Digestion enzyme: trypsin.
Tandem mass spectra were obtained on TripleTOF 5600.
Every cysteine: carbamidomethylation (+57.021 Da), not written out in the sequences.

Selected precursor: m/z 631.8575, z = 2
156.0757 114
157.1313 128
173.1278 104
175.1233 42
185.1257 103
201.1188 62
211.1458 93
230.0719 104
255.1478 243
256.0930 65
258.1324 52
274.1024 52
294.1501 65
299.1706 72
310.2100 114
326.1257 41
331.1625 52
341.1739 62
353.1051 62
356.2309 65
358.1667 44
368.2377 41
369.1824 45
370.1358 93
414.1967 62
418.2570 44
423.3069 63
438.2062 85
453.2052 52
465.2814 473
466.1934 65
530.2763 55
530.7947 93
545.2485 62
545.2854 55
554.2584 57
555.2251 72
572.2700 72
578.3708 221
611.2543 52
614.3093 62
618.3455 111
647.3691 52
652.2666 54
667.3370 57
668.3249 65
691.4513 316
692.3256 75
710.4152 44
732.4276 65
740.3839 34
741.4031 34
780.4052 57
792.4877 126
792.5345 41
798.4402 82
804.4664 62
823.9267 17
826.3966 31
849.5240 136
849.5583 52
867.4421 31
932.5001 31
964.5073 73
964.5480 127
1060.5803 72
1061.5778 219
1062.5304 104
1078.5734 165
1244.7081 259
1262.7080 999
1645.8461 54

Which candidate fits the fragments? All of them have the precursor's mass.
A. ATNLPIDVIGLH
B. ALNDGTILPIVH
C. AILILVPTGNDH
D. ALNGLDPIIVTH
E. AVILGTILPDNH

Answer: B
Count of matched b and y ions: 1 for A, 15 for B, 3 for C, 5 for D and 1 for E.

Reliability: confident, 99%
Fragment assignments: 156.0757: y1; 157.1313: a2; 185.1257: b2; 211.1458: int LP; 255.1478: y2; 256.0930: int DGT-H2O; 274.1024: int DGT; 299.1706: b3; 310.2100: int PIV; 368.2377: y3; 414.1967: b4; 453.2052: b5-H2O; 465.2814: y4; 530.7947: y10-H2O++; 554.2584: b6-H2O; 555.2251: b6-NH3; 572.2700: b6; 578.3708: y5; 667.3370: b7-H2O; 668.3249: b7-NH3; 691.4513: y6; 780.4052: b8-H2O; 792.4877: y7; 798.4402: b8; 849.5240: y8; 964.5480: y9; 1060.5803: y10-H2O; 1061.5778: y10-NH3; 1078.5734: y10; 1262.7080: prec